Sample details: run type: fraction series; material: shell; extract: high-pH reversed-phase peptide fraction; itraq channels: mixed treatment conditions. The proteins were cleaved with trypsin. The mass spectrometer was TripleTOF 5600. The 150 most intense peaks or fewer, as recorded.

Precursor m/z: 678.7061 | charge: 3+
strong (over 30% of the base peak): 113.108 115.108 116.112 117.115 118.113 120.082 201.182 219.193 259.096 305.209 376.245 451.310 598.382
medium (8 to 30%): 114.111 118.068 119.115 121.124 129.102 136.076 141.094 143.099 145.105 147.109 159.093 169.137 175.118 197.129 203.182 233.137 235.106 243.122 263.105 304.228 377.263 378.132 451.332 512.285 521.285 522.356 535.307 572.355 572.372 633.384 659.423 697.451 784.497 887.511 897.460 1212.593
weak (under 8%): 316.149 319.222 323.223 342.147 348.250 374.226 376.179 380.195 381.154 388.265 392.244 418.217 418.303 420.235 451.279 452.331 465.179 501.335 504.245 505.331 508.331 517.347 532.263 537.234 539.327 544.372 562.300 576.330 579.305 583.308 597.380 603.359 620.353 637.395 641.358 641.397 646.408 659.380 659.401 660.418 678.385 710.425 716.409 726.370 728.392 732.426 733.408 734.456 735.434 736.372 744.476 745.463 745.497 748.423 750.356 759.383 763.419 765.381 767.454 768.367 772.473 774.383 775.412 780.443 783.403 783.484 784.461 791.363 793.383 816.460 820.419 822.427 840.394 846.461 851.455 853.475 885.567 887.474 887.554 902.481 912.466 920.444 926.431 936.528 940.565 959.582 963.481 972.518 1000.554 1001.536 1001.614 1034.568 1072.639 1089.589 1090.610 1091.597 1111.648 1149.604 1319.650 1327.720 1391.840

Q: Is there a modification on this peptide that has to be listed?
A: Yes, the peptide carries an iTRAQ 8-plex tag on the N-terminus and an iTRAQ 8-plex tag on K13.

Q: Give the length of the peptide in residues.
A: The peptide is 13 residues long.

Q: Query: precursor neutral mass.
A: Evaluating 3 × (m/z − 1.00728) gives 2033.096 Da.

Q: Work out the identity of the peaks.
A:
y_1+ +K[+304.2054]	451.31
y_2+ +F	598.38
y_3+ +V	697.45
y_4+ +S	784.50
y_6+ +DT	1000.55
y_11+++	521.29
b_1+ +[+304.2054]-A	376.25
b_3+ +PV	572.37
b_4+ +S	659.40
b_5+ +L	772.47
b_6+ +D	887.51
b_7+ +F	1034.57
b_8+ +D	1149.60
y_4-NH3+	767.45
b_4-H2O+	641.40
b_10-H2O+	1319.65
a_1+	348.25
a_3+	544.37
int. SLD	316.15
intact tag	305.21
reporter ion	113.11
reporter ion	114.11
reporter ion	115.11
reporter ion	116.11
reporter ion	117.12
reporter ion	118.11
reporter ion	119.12

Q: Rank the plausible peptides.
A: [+304.2054]-APVSLDFDTSVFK[+304.2054]
Confidence: 99%